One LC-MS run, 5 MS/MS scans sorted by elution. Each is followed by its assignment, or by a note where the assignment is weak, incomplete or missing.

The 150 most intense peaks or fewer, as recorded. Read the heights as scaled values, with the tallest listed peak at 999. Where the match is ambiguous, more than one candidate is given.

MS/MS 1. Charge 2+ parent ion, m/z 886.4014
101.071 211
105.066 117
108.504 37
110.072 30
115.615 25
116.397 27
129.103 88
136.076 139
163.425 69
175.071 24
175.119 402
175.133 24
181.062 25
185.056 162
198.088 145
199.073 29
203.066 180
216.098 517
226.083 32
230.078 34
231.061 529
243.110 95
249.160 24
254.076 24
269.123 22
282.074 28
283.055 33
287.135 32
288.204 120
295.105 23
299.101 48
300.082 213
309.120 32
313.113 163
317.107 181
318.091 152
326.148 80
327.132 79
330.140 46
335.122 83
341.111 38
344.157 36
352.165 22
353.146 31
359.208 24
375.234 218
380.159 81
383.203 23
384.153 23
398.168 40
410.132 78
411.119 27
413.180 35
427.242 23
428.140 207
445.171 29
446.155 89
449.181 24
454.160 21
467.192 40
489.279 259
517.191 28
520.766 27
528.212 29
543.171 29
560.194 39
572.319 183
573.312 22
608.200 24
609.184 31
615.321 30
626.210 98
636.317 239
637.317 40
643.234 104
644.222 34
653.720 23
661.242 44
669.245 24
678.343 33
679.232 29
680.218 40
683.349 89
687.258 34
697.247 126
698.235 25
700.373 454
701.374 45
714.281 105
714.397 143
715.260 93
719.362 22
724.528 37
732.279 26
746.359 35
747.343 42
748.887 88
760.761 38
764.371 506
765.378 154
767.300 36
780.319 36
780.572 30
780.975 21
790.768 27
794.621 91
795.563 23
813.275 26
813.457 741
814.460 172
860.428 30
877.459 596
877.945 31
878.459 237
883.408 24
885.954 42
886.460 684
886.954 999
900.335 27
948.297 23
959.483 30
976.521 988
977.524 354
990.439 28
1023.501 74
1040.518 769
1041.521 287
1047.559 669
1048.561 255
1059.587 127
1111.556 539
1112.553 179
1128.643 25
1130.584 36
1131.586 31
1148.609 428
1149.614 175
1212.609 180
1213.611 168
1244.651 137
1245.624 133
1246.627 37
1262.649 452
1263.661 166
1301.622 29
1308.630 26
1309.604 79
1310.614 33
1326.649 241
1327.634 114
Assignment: DDSQNTAYLQM[Oxidation]NSLR, 80%; DN[Deamidated]SQNTAYLQM[Oxidation]NSLR, 5%
Another sequence also explains some of the peaks.
Measured neutral mass: 1770.788 Da
Marked peaks under the best match: imm. Q (101.071), imm. Y (136.076), y1 (175.119), internal-SQ-H2O (198.088), a2 (203.066), internal-SQ (216.098), b2 (231.061), internal-QN (243.110), internal-NTA-H2O (269.123), internal-NTA (287.135), y2 (288.204), b3-H2O (300.082), b3 (318.091), internal-QNT-H2O (326.148), internal-SQN (330.140), internal-QNT (344.157), y3 (375.234), b4-H2O (428.140), internal-DSQN (445.171), b4 (446.155), y4 (489.279), y8++ (520.766), b5-NH3 (543.171), b5 (560.194), y5-CH4SO (572.319), y5 (636.317), y5 iso1 (637.317), b6-H2O (643.234), b6-NH3 (644.222), b6 (661.242), y6-CH4SO (700.373), y6-CH4SO iso1 (701.374), b7-NH3 (715.260), b7 (732.279), y6-H2O (746.359), y6-NH3 (747.343), y6 (764.371), y6 iso1 (765.378), y7-CH4SO (813.457), y7-CH4SO iso1 (814.460), y7-NH3 (860.428), y7 (877.459), y7 iso1 (878.459), y8-CH4SO (976.521), y8-CH4SO iso1 (977.524), y8-NH3 (1023.501), y8 (1040.518), y8 iso1 (1041.521), y9-CH4SO (1047.559), y9-CH4SO iso1 (1048.561), y9 (1111.556), y9 iso1 (1112.553), y10-CH4SO (1148.609), y10-CH4SO iso1 (1149.614), y10 (1212.609), y10 iso1 (1213.611), y11-CH4SO (1262.649), y11-CH4SO iso1 (1263.661), y11-H2O (1308.630), y11 (1326.649)

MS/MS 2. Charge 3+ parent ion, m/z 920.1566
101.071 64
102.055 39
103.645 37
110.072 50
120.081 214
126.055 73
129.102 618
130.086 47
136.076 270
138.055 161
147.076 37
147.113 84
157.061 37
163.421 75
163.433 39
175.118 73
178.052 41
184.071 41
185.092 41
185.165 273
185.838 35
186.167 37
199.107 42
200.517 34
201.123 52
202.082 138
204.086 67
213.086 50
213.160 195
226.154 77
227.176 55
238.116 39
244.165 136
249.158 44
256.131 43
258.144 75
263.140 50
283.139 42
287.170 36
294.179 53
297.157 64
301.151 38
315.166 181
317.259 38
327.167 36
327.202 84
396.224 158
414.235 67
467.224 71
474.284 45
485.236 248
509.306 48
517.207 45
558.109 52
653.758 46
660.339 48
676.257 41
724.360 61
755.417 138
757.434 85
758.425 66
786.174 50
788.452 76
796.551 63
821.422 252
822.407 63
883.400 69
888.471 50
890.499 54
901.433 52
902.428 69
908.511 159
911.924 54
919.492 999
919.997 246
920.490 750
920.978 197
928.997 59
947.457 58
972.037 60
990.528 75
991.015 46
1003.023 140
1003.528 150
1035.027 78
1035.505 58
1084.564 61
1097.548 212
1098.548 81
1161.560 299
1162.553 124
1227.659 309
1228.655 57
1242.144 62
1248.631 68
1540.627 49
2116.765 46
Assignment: LVNSLYPDGSKPVKVPENPPSM[Oxidation]VFK, 40%
Measured neutral mass: 2757.448 Da
Marked peaks: imm. E (102.055), imm. F (120.081), y1-H2O (129.102), y1-NH3 (130.086), imm. Y (136.076), y1 (147.113), a2 (185.165), a2 iso1 (186.167), b2 (213.160), internal-VNS-H2O (283.139), y2 (294.179), internal-NSL-H2O (297.157), internal-VNS (301.151), internal-NSL (315.166), b3 (327.202), b4-H2O (396.224), b4 (414.235), internal-PDGSK (485.236), b5-H2O (509.306), y6 (724.360), y7 (821.422), y17++ (928.997), y19++ (1035.027), y10 (1161.560)

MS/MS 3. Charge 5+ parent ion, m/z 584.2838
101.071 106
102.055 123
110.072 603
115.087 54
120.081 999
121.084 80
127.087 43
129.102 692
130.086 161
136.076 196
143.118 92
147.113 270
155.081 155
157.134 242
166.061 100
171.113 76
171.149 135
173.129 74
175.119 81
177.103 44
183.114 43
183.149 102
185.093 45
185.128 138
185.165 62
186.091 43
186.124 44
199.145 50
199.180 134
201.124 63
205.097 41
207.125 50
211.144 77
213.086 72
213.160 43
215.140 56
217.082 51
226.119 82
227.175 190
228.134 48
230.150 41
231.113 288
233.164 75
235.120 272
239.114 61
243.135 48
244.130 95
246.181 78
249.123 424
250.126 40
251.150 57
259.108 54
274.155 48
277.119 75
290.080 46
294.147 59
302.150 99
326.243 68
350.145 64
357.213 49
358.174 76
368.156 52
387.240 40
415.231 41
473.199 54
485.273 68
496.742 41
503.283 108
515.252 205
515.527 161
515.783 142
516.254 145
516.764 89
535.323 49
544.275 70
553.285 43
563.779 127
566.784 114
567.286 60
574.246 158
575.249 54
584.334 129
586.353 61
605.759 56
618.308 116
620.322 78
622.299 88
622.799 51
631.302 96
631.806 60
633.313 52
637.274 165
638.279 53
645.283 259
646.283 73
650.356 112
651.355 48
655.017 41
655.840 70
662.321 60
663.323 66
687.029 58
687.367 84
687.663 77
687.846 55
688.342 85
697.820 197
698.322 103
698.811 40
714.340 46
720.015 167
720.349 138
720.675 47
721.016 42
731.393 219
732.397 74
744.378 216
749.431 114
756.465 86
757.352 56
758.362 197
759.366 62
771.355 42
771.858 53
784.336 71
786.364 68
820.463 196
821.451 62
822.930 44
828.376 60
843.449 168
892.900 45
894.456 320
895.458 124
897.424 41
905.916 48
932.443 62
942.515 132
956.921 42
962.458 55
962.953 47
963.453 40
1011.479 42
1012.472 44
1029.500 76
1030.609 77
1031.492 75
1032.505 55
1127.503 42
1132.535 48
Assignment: LATDKNDPHLC[+71.0371]DFIETHYLDEQVK at M+2, 90%
Measured neutral mass: 2916.383 Da (M+2 peak)
Marked peaks: imm. Q (101.071), imm. E (102.055), imm. H (110.072), imm. F (120.081), imm. F iso1 (121.084), y1-H2O (129.102), y1-NH3 (130.086), imm. Y (136.076), y1 (147.113), a2 (157.134), b2 (185.128), y2 (246.181), internal-DPH (350.145), y3-NH3 (357.213), internal-DKN (358.174), internal-ETH (368.156), internal-DKND (473.199), y4-H2O (485.273), b9++ (496.742), y4 (503.283), b10-H2O++ (544.275), b10++ (553.285), y9++ (566.784), y9++ iso1 (567.286), y5 (618.308), y10-H2O++ (622.299), y10-H2O++ iso1 (622.799), y10++ (631.302), y10++ iso1 (631.806), internal-PHLC[+71.0371]D (637.274), internal-PHLC[+71.0371]D iso1 (638.279), y16+++ (687.663), y11++ (687.846), y11++ iso1 (688.342), b12++ (697.820), b12++ iso1 (698.322), y17+++ (720.015), y17+++ iso1 (720.349), y6 (731.393), y6 iso1 (732.397), b7 (758.362), b7 iso1 (759.366), b13++ (771.355), b13++ iso1 (771.858), y7 (894.456), y7 iso1 (895.458), y14++ (905.916), y15++ (962.458), y15++ iso1 (962.953), y15++ iso2 (963.453), b17++ (1011.479)

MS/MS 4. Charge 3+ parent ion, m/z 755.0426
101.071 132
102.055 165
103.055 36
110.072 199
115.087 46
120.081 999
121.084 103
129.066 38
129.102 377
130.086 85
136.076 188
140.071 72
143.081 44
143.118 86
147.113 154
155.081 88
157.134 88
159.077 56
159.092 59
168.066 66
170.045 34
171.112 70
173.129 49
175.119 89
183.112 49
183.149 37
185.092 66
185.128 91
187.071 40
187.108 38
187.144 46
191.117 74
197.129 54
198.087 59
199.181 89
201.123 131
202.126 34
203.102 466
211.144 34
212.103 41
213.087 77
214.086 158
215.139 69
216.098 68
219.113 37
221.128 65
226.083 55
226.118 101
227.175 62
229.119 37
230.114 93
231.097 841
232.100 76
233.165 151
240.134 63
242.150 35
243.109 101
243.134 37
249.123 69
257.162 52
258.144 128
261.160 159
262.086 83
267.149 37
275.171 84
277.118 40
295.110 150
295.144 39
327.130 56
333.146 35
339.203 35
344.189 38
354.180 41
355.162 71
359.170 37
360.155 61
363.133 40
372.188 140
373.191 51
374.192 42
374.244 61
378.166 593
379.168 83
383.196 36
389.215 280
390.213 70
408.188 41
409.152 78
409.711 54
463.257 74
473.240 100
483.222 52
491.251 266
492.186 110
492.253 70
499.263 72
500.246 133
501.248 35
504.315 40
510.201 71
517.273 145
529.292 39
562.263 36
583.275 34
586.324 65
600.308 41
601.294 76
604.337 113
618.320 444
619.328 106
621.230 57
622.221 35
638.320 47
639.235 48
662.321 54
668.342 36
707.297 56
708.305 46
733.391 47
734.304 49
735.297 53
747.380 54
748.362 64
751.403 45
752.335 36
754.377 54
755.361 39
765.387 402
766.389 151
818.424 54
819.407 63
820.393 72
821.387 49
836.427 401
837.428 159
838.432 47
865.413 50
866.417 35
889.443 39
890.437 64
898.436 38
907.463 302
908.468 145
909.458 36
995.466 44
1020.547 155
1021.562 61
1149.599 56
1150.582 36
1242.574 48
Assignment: TEFLIFM[Oxidation]NTELAAFTQNQK at M+1, 98%
Chemical formula: C102H156N24O32S
From protein: Protein S100-A11 (S100A11, P31950)
Measured neutral mass: 2262.106 Da (M+1 peak)
Marked peaks: imm. Q (101.071), imm. E (102.055), internal-AA-CO (115.087), imm. F (120.081), imm. F iso1 (121.084), y1-H2O (129.102), y1-NH3 (130.086), internal-AA (143.081), y1 (147.113), internal-LA-CO (157.134), internal-LA (185.128), internal-AF-CO (191.117), internal-NT-H2O (198.087), internal-LI-CO (199.181), a2 (203.102), internal-TQ-H2O (212.103), b2-H2O (213.087), internal-EL-CO (215.139), internal-NT (216.098), internal-AF (219.113), internal-FT-CO (221.128), internal-LI (227.175), internal-TQ (230.114), b2 (231.097), b2 iso1 (232.100), internal-FL-CO (233.165), internal-QN (243.109), internal-EL (243.134), internal-FT (249.123), y2-H2O (257.162), y2-NH3 (258.144), internal-FL (261.160), internal-M[Oxidation]N (262.086), y2 (275.171), internal-EF (277.118), internal-FM[Oxidation] (295.110), b3-H2O (360.155), internal-M[Oxidation]NT (363.133), y3-NH3 (372.188), y3-NH3 iso1 (373.191), internal-FLI (374.244), b3 (378.166), b3 iso1 (379.168), y6++ (383.196), y3 (389.215), internal-FM[Oxidation]N (409.152), y7-H2O++ (409.711), a4 (463.257), b4-H2O (473.240), b4 (491.251), b4 iso1 (492.253), y4-H2O (499.263), y4-NH3 (500.246), y4-NH3 iso1 (501.248), internal-FM[Oxidation]NT (510.201), y4 (517.273), b5-H2O (586.324), y5-H2O (600.308), y5-NH3 (601.294), b5 (604.337), y5 (618.320), y5 iso1 (619.328), b6-H2O (733.391), y6-H2O (747.380), y6-NH3 (748.362), b6 (751.403), y6 (765.387), y6 iso1 (766.389), y7-NH3 (819.407), y14-NH3++ (821.387), y7 (836.427), y7 iso1 (837.428), y7 iso2 (838.432), y8-NH3 (890.437), b7 (898.436), y8 (907.463), y8 iso1 (908.468), y9 (1020.547), y10 (1149.599), b10 (1242.574)

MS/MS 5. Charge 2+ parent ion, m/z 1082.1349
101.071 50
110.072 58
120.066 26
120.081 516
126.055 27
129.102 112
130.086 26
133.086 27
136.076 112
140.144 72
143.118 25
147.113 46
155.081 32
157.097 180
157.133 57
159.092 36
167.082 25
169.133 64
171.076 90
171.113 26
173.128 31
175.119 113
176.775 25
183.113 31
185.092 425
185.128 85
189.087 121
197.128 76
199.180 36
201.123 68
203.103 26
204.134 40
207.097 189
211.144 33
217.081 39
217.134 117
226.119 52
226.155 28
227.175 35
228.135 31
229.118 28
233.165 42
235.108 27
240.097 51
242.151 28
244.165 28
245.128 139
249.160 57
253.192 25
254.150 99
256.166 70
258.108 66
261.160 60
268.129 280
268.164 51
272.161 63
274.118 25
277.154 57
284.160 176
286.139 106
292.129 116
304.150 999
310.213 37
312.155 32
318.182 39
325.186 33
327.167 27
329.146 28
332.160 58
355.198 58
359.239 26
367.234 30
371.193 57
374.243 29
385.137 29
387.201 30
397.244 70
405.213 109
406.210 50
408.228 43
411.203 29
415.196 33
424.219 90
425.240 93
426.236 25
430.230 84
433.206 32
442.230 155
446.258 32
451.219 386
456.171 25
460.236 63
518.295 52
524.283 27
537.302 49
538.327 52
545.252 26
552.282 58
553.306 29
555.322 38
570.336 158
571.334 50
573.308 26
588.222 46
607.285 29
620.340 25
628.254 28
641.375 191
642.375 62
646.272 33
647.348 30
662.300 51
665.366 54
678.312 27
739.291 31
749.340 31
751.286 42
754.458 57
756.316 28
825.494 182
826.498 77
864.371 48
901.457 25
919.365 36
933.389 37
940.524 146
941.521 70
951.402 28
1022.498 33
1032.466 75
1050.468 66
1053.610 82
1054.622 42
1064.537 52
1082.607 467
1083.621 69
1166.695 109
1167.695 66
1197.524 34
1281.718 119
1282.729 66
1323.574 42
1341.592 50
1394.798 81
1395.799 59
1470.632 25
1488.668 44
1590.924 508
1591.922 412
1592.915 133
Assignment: AISTSLPVLDLIDAIAPNAIR, 90%
Chemical formula: C97H167N25O30
Precursor mass error: +11.2 ppm
Measured neutral mass: 2162.255 Da
Marked peaks: a2 (157.133), y1 (175.119), b2 (185.128), a3 (244.165), b3-H2O (254.150), internal-AIA (256.166), b3 (272.161), internal-LPV (310.213), b4-H2O (355.198), y3 (359.239), internal-DAIA (371.193), internal-SLPV (397.244), internal-PVLD (425.240), b5-H2O (442.230), b5 (460.236), internal-PVLDL (538.327), y5-NH3 (553.306), y5 (570.336), y6 (641.375), y6 iso1 (642.375), y7 (754.458), y8 (825.494), y8 iso1 (826.498), y9 (940.524), y9 iso1 (941.521), y10 (1053.610), y10 iso1 (1054.622), y11 (1166.695), y11 iso1 (1167.695), y12 (1281.718), y12 iso1 (1282.729), y13 (1394.798), y13 iso1 (1395.799), y15 (1590.924), y15 iso1 (1591.922), y15 iso2 (1592.915)

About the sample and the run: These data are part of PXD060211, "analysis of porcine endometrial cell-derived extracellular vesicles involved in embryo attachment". Source species: Sus scrofa domesticus. Sample conditions: strain: primary endometrial cells; material: extracellular vesicles from cell culture medium; medium: DMEM without fetal bovine serum. Cleavage enzyme: trypsin. MS/MS acquired on Q Exactive.